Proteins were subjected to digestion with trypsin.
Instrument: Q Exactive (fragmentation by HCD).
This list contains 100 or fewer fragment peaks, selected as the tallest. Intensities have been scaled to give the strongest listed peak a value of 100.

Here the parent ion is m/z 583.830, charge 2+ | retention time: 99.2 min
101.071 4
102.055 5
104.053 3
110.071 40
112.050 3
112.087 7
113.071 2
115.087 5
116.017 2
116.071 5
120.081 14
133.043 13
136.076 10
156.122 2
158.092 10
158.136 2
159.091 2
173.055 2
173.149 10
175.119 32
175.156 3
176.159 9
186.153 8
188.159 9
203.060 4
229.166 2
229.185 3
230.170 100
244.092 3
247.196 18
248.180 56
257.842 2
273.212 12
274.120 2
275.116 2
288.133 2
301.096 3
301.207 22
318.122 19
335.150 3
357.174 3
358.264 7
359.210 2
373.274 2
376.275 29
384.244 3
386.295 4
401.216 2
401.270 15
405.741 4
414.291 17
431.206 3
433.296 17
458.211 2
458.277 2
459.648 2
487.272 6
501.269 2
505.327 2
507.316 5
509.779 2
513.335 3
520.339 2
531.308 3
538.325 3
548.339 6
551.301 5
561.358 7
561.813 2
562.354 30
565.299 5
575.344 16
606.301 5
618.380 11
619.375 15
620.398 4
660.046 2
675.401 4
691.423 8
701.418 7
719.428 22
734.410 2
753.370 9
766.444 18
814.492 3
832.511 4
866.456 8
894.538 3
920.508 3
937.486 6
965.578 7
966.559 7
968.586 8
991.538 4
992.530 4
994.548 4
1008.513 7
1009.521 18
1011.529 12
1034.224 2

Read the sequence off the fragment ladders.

The precursor has m/z 583.830 and charge 2+, which gives a neutral mass of 1165.645 Da.

The y ladder begins at 19.018 (water plus a proton) and is read from the C-terminus:
y1 175.119: +156.101 = R
y2 335.150: +160.031 = C(+57.02)
y? 606.301: +271.151 = an unresolved gap
y? 753.370: +147.069 = F
y? 866.456: +113.086 = L/I
The last y ion falls 300.20 short of MH+, which corresponds to A with the terminal +229.16

The b ladder begins at 1.007 (a proton) and is read from the N-terminus:
b1 301.207: +300.200 = A with the terminal +229.16
b2 414.291: +113.084 = L/I
b3 561.358: +147.067 = F
b4 618.380: +57.022 = G
b5 719.428: +101.048 = T
b6 832.511: +113.083 = L/I
From: last b ion; to: whole peptide (MH+ - H2O); difference: 316.13 = possibly C(+57.02) + R

Result: [+229.1629]-ALFGTIC[+57.0215]R, 1165.648 Da (calculated). These steps cannot tell L from I.

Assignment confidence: 99%
Fragment annotation: 175.119 -> y1 | 335.150 -> y2 | 606.301 -> y5 | 753.370 -> y6 | 866.456 -> y7 | 301.207 -> b1 | 414.291 -> b2 | 561.358 -> b3 | 618.380 -> b4 | 719.428 -> b5 | 832.511 -> b6 | 158.092 -> y1-NH3 | 318.122 -> y2-NH3 | 431.206 -> y3-NH3 | 701.418 -> b5-H2O | 273.212 -> a1 | 386.295 -> a2 | 112.087 -> R-NH3 immonium | 120.081 -> F immonium | 133.043 -> C(cam) immonium | 230.170 -> intact tag